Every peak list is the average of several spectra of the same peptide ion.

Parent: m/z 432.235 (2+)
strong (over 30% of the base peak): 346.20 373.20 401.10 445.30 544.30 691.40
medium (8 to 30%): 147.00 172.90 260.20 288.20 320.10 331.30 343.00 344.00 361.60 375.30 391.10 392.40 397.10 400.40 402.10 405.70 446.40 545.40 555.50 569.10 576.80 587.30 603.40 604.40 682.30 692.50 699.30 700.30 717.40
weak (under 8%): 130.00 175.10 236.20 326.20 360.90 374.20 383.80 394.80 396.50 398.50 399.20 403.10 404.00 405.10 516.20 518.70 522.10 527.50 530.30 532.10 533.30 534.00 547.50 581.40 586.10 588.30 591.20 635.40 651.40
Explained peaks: y1 = 147.00 | y2 = 260.20 | y3 = 331.30 | y4 = 445.30 | y5 = 544.30 | y6 = 691.40 | y6++ = 346.20 | b2 = 172.90 | b3 = 320.10 | b7 = 717.40 | y1-NH3 = 130.00 | b4-H2O = 401.10 | b5-NH3 = 516.20 | b6-NH3 = 587.30 | b7-H2O = 699.30 | b4-H2O isotope = 402.10 | y4 isotope = 446.40 | y5 isotope = 545.40 | y6 isotope = 692.50
Best match: GDFVNALK [99%]
Modifications: none
Intensity explained: 56%
Bond coverage: 6 of 7
From protein: Protein phosphatase 2C homolog 3 (ptc3, Q09173)
Protein positions: 90-97

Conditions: Species sampled: Schizosaccharomyces pombe. The peptide ions were fragmented by CID. Fragments were measured at unit resolution, so match them within 0.5 m/z.